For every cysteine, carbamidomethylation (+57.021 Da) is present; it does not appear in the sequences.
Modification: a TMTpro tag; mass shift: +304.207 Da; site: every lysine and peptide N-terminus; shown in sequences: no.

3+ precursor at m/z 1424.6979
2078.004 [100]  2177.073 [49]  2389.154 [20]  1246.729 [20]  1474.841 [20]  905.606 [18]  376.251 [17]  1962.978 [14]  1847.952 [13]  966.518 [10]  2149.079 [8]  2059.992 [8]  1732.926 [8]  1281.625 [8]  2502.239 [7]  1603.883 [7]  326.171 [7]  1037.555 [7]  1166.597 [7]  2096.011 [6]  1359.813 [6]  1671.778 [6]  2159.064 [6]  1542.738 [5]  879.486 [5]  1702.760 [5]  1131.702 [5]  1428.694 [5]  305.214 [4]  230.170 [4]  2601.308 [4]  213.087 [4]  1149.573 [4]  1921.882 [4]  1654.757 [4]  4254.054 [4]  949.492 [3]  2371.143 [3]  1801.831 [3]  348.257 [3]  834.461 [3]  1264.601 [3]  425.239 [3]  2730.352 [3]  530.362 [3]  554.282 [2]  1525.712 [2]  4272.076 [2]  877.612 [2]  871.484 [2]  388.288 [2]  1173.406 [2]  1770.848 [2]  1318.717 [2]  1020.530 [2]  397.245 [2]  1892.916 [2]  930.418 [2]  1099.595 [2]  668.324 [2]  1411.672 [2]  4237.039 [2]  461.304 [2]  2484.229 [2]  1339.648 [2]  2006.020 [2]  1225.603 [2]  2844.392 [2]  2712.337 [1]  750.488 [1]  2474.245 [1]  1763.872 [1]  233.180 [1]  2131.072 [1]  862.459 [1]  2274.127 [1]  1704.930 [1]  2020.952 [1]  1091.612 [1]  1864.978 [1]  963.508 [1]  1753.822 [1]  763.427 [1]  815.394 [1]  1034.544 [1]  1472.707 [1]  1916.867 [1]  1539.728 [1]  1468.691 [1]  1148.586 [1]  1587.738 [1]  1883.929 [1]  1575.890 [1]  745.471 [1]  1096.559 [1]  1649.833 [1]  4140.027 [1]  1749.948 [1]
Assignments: 879.486 (y5), 966.518 (y6), 1037.555 (y7), 1166.597 (y8), 1281.625 (y9), 1428.694 (y10), 1542.738 (y11), 1671.778 (y12), 1770.848 (y13), 1883.929 (y14), 2096.011 (y16), 376.251 (b1), 905.606 (b3), 1131.702 (b5), 1246.729 (b6), 1359.813 (b7), 1474.841 (b8), 1603.883 (b9), 1732.926 (b10), 1847.952 (b11), 1962.978 (b12), 2078.004 (b13), 2177.073 (b14), 2274.127 (b15), 2389.154 (b16), 2502.239 (b17), 2601.308 (b18), 2730.352 (b19), 2844.392 (b20), 4140.027 (b29), 862.459 (y5-NH3), 949.492 (y6-NH3), 1020.530 (y7-NH3), 1148.586 (y8-H2O), 1149.573 (y8-NH3), 1264.601 (y9-NH3), 1411.672 (y10-NH3), 1525.712 (y11-NH3), 1654.757 (y12-NH3), 1753.822 (y13-NH3), 2059.992 (b13-H2O), 2159.064 (b14-H2O), 2371.143 (b16-H2O), 2484.229 (b17-H2O), 2712.337 (b19-H2O), 348.257 (a1), 877.612 (a3), 1575.890 (a9), 1704.930 (a10), 2149.079 (a14), 2474.245 (a17), 4272.076 (parent), 213.087 (internal-PD), 326.171 (internal-PDL), 425.239 (internal-VPDL), 530.362 (internal-PK), 554.282 (internal-PDLVE), 668.324 (internal-PDLVEN), 763.427 (internal-SKNE), 871.484 (internal-PKPED), 305.214 (whole tag)
Putative peptide: APKPEDIDEEDDDVPDLVENFDEASKNEAN
Assignment confidence: confident, 99%
Modifications: only the fixed ones
Molecular formula: C164[13C]21H286N38[15N]6O70
Error: +0.5 ppm
Cleavages seen: 24 of 29
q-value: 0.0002
Organism: Rattus norvegicus
Precursor neutral mass: 4271.072 Da
Stretches of unproven order: P2-K3, P4-E5, K26-A29

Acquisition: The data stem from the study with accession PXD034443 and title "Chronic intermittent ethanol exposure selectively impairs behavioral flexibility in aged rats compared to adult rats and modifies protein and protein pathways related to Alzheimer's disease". The material is from Rattus norvegicus. Experimental condition: material: hippocampus; time: young adult (8 weeks old at start); tmt mix: ethanol gavage and water gavage rats; fraction: 9. The digestion used trypsin. MS instrument: Q Exactive HF.